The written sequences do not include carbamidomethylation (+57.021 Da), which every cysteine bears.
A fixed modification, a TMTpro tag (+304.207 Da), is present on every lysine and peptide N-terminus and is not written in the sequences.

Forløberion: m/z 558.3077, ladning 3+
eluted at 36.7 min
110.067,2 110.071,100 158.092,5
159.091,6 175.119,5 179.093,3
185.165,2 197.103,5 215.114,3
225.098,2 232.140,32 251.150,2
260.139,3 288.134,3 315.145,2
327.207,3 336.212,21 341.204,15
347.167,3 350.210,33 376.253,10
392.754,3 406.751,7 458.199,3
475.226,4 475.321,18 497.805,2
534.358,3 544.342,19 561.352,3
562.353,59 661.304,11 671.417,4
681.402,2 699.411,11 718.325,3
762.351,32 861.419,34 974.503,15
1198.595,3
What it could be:
  AVSHLVTWQDGR, probability 0.99
Mods: only the fixed ones; Formula: C68[13C]7H118N20[15N]2O21; Theoretical neutral mass: 1671.9017 Da; Precursor mass error: -0.3 ppm; Cleavages seen: 11 of 11; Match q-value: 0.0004; Species: Homo sapiens
Matched peaks: 175.12 -> y1 +R, 232.14 -> y2 +G, 347.17 -> y3 +D, 475.23 -> y4 +Q, 661.30 -> y5 +W, 762.35 -> y6 +T, 861.42 -> y7 +V, 974.50 -> y8 +L, 1198.60 -> y10 +SH, 376.25 -> b1 +A, 475.32 -> b2 +V, 562.35 -> b3 +S, 699.41 -> b4 +H, 350.21 -> b4 2+, 406.75 -> b5 2+ +L, 158.09 -> y1-NH3, 215.11 -> y2-NH3, 458.20 -> y4-NH3, 544.34 -> b3-H2O, 681.40 -> b4-H2O, 341.20 -> b4-H2O 2+, 497.81 -> b7-H2O 2+, 534.36 -> a3, 671.42 -> a4, 197.10 -> internal SH-CO, 225.10 -> internal SH, 251.15 -> internal HL, 260.14 -> internal TW-CO, 288.13 -> internal TW, 315.15 -> internal WQ, 110.07 -> immonium H, 159.09 -> immonium W

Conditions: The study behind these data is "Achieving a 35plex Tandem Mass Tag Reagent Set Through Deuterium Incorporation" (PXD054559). The sample comes from Homo sapiens. Sample details: material: cells. Proteins were proteolysed with trypsin. Fragmentation: HCD.